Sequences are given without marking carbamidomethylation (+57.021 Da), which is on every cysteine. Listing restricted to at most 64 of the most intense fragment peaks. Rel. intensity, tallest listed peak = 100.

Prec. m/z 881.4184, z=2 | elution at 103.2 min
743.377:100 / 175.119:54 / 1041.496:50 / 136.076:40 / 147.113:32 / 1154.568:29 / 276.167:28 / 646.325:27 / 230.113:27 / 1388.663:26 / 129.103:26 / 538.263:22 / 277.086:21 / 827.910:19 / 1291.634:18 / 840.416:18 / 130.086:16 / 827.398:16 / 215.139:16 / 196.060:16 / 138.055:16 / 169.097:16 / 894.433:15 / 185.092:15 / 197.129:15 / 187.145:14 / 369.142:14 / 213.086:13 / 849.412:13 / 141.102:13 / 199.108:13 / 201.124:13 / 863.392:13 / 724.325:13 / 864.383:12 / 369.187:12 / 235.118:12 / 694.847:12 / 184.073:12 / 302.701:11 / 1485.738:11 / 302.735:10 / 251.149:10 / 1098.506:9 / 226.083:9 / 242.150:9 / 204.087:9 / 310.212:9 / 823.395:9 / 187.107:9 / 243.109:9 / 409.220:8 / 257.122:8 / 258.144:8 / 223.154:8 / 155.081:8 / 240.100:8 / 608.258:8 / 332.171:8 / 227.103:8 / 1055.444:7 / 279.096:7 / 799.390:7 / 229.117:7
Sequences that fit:
- EM[Oxidation]PPHIFAVADEAYR	99%
Chemical formula: C79H116N20O24S | Calculated mass: 1760.8192 Da | Precursor error: +1.7 ppm | Intensity explained: 46% | Bond coverage: 11 of 14 | Protein's organism: Caenorhabditis elegans | Measured neutral mass: 1760.822 Da
Assigned peaks:
m/z 136.076: immonium Y
m/z 175.119: y1
m/z 213.086: b2-CH4SO
m/z 223.154: int. HI-CO
m/z 235.118: int. PH
m/z 242.150: int. AVA
m/z 251.149: int. HI
m/z 277.086: b2
m/z 332.171: int. PPH
m/z 409.220: y3
m/z 538.263: y4
m/z 608.258: b5
m/z 646.325: y11^2
m/z 694.847: y12^2
m/z 724.325: y6
m/z 743.377: y13^2
m/z 823.395: y7
m/z 894.433: y8
m/z 1041.496: y9
m/z 1154.568: y10
m/z 1291.634: y11
m/z 1485.738: y13

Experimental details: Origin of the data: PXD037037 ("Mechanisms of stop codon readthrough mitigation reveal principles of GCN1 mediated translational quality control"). Species in the dataset: Caenorhabditis elegans and Homo sapiens. The protease here was trypsin. Fragment spectra were generated by HCD and measured on Q Exactive HF.